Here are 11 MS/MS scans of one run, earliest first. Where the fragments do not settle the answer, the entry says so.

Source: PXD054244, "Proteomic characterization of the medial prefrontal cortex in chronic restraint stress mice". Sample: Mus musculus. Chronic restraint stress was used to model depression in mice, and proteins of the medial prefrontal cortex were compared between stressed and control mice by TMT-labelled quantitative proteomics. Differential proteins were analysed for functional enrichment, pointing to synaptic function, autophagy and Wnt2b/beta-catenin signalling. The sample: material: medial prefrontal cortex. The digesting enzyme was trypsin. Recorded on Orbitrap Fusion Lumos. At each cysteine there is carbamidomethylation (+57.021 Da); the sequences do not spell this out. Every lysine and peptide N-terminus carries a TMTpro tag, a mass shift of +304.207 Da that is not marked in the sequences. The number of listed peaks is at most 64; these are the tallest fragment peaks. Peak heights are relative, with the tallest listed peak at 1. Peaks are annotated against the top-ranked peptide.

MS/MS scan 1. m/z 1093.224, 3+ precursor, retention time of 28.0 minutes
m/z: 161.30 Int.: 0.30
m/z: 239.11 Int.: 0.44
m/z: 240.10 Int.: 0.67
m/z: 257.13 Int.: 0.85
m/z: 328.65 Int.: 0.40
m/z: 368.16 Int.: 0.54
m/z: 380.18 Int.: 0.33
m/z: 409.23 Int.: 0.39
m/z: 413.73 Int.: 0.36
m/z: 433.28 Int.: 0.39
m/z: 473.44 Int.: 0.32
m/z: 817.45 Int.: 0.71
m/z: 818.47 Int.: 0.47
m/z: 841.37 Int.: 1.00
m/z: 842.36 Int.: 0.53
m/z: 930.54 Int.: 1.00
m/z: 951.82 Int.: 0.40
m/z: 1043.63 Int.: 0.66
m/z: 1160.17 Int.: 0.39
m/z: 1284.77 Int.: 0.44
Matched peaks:
  841.37 y7
  433.28 b1
  817.45 b4
  930.54 b5
  1043.63 b6
  1284.77 b8
Proposed peptide: QQQQLLIQQQQQQQQQQPQQNHMS
Assignment confidence: 90%
Protein: Protein lin-7 homolog A (Lin7a, Q8JZS0); Species: Mus musculus

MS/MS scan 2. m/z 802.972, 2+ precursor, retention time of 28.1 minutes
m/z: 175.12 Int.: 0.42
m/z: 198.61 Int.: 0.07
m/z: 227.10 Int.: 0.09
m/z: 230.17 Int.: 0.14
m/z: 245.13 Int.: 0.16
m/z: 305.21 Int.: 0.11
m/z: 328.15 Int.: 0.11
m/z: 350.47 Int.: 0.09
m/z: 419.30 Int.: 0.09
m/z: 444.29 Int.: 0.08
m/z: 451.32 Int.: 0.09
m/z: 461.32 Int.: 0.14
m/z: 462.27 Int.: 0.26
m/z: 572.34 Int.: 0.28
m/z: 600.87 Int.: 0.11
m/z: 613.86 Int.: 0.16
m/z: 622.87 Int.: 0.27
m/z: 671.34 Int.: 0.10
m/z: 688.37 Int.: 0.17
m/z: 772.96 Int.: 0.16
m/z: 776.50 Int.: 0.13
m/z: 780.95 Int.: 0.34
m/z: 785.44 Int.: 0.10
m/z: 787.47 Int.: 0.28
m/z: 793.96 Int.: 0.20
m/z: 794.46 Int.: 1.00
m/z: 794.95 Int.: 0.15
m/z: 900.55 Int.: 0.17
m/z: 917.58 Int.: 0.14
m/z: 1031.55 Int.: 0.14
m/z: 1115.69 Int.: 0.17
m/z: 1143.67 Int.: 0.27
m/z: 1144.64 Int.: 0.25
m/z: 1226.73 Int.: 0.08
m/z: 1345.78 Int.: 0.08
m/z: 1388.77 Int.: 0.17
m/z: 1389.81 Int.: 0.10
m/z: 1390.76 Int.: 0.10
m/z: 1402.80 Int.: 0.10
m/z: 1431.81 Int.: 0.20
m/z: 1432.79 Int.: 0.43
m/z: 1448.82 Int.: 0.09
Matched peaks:
  175.12 y1
  462.27 y4
  688.37 y6
  1031.55 y9
  1144.64 y10
  461.32 b1
  917.58 b5
  1143.67 b7
  572.34 b7++
  622.87 b8++
  245.13 y2-NH3
  671.34 y6-NH3
  787.47 b4-NH3
  900.55 b5-NH3
  1226.73 b8-H2O
  613.86 b8-H2O++
  793.96 parent-H2O++
  794.46 parent-NH3++
  227.10 internal PE
  305.21 whole tag
Proposed peptide: RITEIPETVSR
Assignment confidence: 99%
Protein: Metabotropic glycine receptor (Gpr158, Q8C419); Species: Mus musculus

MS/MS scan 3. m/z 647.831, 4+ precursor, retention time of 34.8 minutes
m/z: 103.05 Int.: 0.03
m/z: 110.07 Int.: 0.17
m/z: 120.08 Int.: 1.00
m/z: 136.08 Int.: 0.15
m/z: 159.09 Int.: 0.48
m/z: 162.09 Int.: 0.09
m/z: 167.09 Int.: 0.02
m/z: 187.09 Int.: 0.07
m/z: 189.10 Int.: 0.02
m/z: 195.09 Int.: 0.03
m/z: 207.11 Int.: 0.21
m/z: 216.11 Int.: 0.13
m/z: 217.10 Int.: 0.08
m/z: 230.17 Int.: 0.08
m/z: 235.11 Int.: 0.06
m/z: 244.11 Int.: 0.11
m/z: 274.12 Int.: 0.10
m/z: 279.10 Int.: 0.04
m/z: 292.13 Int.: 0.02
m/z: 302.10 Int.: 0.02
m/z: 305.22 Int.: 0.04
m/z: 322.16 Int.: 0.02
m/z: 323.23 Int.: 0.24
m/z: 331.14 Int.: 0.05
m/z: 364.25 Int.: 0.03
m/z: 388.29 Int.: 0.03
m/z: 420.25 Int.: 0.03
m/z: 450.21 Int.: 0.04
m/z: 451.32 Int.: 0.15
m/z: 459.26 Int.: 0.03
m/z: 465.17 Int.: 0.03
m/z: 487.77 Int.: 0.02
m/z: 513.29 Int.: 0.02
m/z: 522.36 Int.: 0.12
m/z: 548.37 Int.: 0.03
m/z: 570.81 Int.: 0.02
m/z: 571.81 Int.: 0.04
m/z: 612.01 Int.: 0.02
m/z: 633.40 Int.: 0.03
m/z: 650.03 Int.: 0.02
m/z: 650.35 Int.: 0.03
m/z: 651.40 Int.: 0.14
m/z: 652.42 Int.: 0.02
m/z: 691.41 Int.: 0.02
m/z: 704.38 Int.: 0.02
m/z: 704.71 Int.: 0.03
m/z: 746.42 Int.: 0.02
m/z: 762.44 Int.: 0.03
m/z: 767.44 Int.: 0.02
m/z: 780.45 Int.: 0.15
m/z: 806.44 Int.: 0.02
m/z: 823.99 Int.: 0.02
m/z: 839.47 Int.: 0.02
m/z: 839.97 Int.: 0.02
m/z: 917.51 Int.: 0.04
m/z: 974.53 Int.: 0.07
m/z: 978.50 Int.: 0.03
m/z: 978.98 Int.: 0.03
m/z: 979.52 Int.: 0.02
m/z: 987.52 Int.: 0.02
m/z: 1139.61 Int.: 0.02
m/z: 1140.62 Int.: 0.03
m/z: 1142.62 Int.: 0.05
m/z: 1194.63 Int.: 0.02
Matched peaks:
  451.32 y1
  522.36 y2
  651.40 y3
  780.45 y4
  917.51 y5
  459.26 y5++
  974.53 y6
  487.77 y6++
  1142.62 y8
  571.81 y8++
  633.40 y3-H2O
  762.44 y4-H2O
  167.09 internal GH-CO
  195.09 internal GH
  216.11 internal GW-CO
  244.11 internal GW
  279.10 internal YD
  302.10 internal DAD
  331.14 internal SGW
  465.17 internal YDAD
  110.07 imm. H
  120.08 imm. F
  136.08 imm. Y
  159.09 imm. W
  305.22 whole tag
Proposed peptide: FSGWYDADLSPAGHEEAK
Assignment confidence: 90%
Protein: Phosphoglycerate mutase 1 (Pgam1, Q9DBJ1); Species: Mus musculus

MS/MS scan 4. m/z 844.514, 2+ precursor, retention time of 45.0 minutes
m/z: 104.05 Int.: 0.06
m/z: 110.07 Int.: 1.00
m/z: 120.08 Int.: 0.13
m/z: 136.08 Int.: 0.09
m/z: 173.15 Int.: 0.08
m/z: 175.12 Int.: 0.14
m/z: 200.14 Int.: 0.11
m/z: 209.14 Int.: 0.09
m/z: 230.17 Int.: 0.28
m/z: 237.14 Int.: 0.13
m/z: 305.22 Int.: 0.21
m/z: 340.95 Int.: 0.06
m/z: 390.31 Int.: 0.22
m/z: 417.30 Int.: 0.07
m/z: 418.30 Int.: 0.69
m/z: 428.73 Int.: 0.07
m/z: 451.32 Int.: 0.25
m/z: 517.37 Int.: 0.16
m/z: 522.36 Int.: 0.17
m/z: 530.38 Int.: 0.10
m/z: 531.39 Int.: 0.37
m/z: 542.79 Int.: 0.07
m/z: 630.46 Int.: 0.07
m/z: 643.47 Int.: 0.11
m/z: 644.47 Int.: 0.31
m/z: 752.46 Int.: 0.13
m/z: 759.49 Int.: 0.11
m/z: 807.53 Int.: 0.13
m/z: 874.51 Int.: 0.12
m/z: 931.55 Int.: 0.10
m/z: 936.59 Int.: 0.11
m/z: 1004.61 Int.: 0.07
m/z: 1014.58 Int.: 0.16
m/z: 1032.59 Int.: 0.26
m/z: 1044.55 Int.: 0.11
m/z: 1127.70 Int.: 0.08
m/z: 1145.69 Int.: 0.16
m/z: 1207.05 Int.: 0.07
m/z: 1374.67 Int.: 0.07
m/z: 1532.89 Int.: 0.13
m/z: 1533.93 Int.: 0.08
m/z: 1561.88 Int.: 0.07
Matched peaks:
  451.32 y1
  522.36 y2
  752.46 y4
  1044.55 y6
  418.30 b1
  531.39 b2
  644.47 b3
  807.53 b4
  936.59 b5
  390.31 a1
  136.08 imm. Y
  305.22 whole tag
Proposed peptide: LLIYETEAK
Assignment confidence: 99%
Protein: RNA-binding protein 25 (Rbm25, B2RY56); Species: Mus musculus

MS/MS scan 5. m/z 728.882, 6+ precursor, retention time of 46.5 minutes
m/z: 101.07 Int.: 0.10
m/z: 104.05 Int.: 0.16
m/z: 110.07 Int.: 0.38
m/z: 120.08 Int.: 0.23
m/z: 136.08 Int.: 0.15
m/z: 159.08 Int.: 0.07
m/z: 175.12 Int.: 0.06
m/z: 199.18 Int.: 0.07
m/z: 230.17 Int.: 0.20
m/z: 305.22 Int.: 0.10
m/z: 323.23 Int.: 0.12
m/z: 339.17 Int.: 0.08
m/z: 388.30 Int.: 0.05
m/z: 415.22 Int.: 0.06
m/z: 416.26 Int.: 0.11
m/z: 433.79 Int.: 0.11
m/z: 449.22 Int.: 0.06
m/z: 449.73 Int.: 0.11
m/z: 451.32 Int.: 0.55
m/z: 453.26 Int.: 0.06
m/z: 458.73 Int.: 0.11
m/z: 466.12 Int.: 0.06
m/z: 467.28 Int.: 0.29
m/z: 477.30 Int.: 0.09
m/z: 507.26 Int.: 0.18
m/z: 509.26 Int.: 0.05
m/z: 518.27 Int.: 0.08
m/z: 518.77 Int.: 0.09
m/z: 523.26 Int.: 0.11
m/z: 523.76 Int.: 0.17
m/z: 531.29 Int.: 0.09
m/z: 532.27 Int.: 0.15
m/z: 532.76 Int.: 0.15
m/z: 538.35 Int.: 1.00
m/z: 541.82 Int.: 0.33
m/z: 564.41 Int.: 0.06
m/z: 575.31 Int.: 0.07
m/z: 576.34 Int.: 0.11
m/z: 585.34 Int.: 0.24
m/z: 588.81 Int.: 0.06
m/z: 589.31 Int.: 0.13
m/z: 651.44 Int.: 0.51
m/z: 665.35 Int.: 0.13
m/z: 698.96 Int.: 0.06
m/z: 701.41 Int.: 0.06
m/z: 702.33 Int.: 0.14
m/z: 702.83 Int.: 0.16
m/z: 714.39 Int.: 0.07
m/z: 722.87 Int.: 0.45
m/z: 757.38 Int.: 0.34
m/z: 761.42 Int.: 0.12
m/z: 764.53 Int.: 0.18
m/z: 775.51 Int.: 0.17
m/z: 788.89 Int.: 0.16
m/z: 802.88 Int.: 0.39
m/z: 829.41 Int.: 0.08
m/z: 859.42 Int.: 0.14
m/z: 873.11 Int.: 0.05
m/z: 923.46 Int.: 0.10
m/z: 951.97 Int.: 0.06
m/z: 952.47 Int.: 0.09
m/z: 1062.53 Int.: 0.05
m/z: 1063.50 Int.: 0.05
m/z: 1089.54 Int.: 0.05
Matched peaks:
  451.32 y1
  538.35 y2
  651.44 y3
  764.53 y4
  433.79 b2++
  477.30 b3++
  541.82 b4++
  585.34 b5++
  665.35 b6++
  722.87 b7++
  802.88 b8++
  859.42 b9++
  923.46 b10++
  951.97 b11++
  1089.54 b13++
  576.34 b5-H2O++
  159.08 internal GT
  101.07 imm. Q
  104.05 imm. M
  110.07 imm. H
  120.08 imm. F
  305.22 whole tag
  952.47 b11++ isotope
Proposed peptide: KESESCDCLQGFQLTHSLGGGTGSGMGTLLISK
Assignment confidence: 90%

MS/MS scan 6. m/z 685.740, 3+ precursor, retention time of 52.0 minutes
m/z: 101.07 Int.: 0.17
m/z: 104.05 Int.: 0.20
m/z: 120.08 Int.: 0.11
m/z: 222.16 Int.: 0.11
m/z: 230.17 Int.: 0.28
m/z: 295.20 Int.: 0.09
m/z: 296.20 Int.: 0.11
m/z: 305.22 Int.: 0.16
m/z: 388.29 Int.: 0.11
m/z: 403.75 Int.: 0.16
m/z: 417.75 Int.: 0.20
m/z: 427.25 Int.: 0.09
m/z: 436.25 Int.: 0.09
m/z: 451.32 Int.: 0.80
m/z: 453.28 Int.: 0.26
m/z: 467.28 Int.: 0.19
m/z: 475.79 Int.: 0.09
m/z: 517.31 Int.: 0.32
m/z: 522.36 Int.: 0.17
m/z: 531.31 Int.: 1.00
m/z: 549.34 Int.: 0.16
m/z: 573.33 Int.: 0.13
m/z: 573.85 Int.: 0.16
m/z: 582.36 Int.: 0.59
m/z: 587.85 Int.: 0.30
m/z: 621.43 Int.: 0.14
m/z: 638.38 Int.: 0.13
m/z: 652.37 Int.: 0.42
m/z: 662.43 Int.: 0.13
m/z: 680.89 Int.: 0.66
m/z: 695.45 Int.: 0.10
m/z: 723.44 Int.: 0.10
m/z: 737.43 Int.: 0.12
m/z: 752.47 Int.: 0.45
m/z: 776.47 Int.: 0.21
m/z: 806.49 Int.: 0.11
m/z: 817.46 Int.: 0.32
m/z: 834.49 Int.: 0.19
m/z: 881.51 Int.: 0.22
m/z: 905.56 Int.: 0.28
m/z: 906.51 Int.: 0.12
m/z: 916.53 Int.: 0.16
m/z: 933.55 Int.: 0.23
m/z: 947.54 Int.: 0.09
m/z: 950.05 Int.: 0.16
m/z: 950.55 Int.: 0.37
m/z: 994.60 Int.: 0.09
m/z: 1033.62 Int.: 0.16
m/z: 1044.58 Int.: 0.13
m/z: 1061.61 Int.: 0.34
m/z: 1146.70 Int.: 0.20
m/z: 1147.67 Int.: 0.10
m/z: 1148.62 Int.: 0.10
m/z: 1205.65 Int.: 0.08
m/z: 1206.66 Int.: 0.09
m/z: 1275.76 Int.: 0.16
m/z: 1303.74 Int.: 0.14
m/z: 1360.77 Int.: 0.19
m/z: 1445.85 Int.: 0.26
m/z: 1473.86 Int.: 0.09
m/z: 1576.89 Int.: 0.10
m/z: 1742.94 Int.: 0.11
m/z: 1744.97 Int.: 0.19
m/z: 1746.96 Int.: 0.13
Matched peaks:
  451.32 y1
  582.36 y2
  695.45 y3
  752.47 y4
  881.51 y5
  994.60 y6
  834.49 b4
  417.75 b4++
  933.55 b5
  467.28 b5++
  1061.61 b6
  531.31 b6++
  587.85 b7++
  1303.74 b8
  652.37 b8++
  1360.77 b9
  680.89 b9++
  1473.86 b10
  737.43 b10++
  1576.89 y11-H2O
  573.33 b2-NH3
  817.46 b4-NH3
  916.53 b5-NH3
  1044.58 b6-NH3
  806.49 a4
  905.56 a5
  1033.62 a6
  1445.85 a10
  101.07 imm. Q
  104.05 imm. M
  305.22 whole tag
Proposed peptide: RELMVQLEGLMK
Assignment confidence: 99%

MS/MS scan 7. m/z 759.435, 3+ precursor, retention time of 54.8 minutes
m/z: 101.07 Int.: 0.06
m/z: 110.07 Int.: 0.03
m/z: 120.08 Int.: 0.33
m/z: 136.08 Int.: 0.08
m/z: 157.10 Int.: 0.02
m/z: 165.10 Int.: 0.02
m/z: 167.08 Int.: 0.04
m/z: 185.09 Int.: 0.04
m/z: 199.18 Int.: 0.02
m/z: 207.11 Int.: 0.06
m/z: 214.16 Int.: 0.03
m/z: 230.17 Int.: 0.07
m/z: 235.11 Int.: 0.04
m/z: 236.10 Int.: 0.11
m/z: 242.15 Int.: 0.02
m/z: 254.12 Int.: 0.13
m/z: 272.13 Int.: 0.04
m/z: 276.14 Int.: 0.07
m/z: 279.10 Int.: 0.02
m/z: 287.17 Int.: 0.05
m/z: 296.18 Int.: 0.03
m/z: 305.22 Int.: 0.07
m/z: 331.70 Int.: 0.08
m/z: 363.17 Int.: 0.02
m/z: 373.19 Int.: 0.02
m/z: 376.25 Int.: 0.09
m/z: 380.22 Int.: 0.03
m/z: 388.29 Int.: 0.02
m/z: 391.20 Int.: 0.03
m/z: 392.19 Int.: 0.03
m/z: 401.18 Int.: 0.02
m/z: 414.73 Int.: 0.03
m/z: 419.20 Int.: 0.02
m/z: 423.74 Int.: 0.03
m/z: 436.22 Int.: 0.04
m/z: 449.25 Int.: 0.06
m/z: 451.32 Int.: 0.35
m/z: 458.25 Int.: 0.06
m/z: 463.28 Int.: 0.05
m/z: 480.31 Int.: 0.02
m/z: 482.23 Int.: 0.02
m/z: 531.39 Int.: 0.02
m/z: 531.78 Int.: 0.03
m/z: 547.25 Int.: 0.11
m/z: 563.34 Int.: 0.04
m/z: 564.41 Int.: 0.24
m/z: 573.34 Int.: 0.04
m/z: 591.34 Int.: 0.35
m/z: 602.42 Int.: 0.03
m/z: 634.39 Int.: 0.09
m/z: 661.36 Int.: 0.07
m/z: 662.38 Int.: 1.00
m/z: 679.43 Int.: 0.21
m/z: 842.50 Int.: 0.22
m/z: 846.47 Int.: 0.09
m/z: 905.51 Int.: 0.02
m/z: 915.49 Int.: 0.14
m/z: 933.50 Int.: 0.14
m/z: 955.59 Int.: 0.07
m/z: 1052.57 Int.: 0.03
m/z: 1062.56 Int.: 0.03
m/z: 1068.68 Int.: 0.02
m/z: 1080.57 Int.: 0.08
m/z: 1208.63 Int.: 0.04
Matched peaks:
  451.32 y1
  564.41 y2
  679.43 y3
  842.50 y4
  955.59 y5
  1068.68 y6
  376.25 b1
  463.28 b2
  591.34 b3
  662.38 b4
  846.47 b6
  933.50 b7
  1080.57 b8
  1208.63 b9
  573.34 b3-H2O
  915.49 b7-H2O
  1062.56 b8-H2O
  634.39 a4
  905.51 a7
  1052.57 a8
  157.10 internal PS-CO
  167.08 internal PS-H2O
  185.09 internal PS
  207.11 internal SF-CO
  214.16 internal QL-CO
  235.11 internal SF
  242.15 internal QL
  254.12 internal PSS-H2O
  272.13 internal PSS
  276.14 internal FQ
  279.10 internal YD
  363.17 internal SFQ
  419.20 internal PSSF
  547.25 internal PSSFQ
  101.07 imm. Q
  120.08 imm. F
  136.08 imm. Y
  305.22 whole tag
Proposed peptide: ASQAPSSFQLLYDLK
Assignment confidence: 99%
Protein: C-1-tetrahydrofolate synthase, cytoplasmic (Mthfd1, Q922D8); Species: Mus musculus

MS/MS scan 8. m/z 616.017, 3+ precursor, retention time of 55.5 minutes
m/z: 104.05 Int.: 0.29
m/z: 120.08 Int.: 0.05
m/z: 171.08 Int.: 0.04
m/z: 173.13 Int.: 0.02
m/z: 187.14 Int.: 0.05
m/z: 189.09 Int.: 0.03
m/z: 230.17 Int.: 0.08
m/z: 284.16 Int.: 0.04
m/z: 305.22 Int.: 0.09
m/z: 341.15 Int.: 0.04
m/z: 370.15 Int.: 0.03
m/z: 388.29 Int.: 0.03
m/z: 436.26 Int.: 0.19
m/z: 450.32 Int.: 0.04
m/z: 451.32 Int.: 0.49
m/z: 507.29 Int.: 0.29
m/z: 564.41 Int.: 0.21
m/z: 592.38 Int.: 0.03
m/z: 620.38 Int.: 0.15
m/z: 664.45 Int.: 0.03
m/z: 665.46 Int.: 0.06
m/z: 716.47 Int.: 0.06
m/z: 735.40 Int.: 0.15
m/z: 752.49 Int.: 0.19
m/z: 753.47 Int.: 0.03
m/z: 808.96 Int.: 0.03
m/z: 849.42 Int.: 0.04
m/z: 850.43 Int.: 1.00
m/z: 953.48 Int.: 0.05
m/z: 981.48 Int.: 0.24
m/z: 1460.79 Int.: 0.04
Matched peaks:
  451.32 y1
  564.41 y2
  665.46 y3
  752.49 y4
  436.26 b1
  507.29 b2
  620.38 b3
  735.40 b4
  850.43 b5
  981.48 b6
  592.38 a3
  953.48 a6
  171.08 internal ST-H2O
  189.09 internal ST
  104.05 imm. M
  305.22 whole tag
Proposed peptide: MALDDMISTLK
Assignment confidence: 99%
Protein: T-complex protein 1 subunit gamma (Cct3, P80318); Species: Mus musculus

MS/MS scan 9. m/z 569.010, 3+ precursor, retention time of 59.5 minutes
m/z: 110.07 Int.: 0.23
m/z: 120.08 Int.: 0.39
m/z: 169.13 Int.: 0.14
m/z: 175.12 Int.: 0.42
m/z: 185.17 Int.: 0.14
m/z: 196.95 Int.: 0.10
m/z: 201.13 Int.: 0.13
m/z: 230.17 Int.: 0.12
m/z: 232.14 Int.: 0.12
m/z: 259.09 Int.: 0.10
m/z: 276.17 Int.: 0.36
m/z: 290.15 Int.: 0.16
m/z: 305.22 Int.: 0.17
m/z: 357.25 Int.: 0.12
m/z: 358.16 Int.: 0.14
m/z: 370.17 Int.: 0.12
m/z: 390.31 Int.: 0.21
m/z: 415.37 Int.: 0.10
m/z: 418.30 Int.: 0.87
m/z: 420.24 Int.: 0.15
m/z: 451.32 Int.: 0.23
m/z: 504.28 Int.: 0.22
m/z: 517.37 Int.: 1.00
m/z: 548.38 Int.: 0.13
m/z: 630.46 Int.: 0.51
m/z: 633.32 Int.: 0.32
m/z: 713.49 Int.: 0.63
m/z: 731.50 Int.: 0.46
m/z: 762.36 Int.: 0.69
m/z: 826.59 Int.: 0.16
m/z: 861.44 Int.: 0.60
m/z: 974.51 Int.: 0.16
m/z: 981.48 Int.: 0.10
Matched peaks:
  175.12 y1
  276.17 y2
  504.28 y4
  633.32 y5
  762.36 y6
  861.44 y7
  974.51 y8
  418.30 b1
  517.37 b2
  630.46 b3
  731.50 b4
  713.49 b4-H2O
  390.31 a1
  259.09 internal EE
  358.16 internal VEE
  305.22 whole tag
Proposed peptide: IVITIVEEVETR
Assignment confidence: 99%
Protein: Plectin (Plec, Q9QXS1); Species: Mus musculus

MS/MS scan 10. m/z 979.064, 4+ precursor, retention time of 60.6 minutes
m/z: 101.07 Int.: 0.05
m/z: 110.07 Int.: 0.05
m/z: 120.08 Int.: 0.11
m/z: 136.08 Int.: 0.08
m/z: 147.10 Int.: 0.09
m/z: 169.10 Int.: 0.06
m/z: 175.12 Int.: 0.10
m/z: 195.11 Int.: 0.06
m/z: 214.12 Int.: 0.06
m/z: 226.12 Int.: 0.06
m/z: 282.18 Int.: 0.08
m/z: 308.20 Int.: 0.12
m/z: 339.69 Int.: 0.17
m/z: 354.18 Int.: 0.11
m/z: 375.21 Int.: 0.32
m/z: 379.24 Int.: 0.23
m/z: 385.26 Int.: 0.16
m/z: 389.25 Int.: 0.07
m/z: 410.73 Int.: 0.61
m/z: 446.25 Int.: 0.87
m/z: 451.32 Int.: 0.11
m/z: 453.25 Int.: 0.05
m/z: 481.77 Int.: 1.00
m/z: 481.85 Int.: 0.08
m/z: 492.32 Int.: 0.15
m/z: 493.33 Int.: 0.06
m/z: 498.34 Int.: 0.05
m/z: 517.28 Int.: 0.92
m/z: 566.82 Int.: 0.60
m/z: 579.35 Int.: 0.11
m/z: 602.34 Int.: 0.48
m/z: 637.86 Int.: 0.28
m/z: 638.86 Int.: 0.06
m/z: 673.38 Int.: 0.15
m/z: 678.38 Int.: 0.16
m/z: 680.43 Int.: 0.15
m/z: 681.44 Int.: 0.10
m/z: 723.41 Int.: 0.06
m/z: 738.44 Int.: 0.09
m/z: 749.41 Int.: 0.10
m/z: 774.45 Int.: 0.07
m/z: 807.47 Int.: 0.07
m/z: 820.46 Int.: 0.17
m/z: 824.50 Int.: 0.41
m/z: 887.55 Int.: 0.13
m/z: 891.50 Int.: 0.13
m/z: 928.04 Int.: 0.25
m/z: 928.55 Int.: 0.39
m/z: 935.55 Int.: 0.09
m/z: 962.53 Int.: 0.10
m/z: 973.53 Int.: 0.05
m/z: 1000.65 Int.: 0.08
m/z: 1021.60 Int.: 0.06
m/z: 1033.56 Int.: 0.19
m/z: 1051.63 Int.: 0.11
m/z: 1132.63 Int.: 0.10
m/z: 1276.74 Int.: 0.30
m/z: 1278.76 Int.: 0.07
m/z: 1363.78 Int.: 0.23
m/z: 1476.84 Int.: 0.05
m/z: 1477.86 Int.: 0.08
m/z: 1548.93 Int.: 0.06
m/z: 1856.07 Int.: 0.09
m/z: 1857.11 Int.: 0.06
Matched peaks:
  175.12 y1
  385.26 y3
  498.34 y4
  824.50 y7
  1051.63 y9
  1276.74 y11
  1363.78 y12
  1476.84 y13
  774.45 y14++
  928.04 y17++
  678.38 b5
  749.41 b6
  820.46 b7
  891.50 b8
  962.53 b9
  1033.56 b10
  1132.63 b11
  807.47 y7-NH3
  673.38 y12-H2O++
  214.12 internal AAA
  282.18 internal IAP
  308.20 internal PPL
  354.18 internal PQQ
  379.24 internal IAPP
  453.25 internal PQQV
  492.32 internal PPLAI
  579.35 internal PPLAIS
  101.07 imm. Q
Proposed peptide: GSSAAAAAAAVAAAVETVTIAPPLAISPQQVPQTLPIR
Assignment confidence: 90%
Protein: Chromodomain-helicase-DNA-binding protein 5 (Chd5, A2A8L1); Species: Mus musculus

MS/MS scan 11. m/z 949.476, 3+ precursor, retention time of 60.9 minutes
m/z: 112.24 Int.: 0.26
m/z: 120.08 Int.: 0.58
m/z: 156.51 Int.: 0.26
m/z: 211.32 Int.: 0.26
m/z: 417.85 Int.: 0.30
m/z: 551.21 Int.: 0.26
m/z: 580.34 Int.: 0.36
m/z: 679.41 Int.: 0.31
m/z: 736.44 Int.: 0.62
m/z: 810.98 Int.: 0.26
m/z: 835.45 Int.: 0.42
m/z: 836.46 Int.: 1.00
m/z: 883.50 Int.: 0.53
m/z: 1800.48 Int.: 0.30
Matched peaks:
  580.34 b3
  679.41 b4
  736.44 b5
  883.50 b6
  120.08 imm. F
Proposed peptide: AFGVGFILDYGVEEDLSPEEAER
Assignment confidence: 60%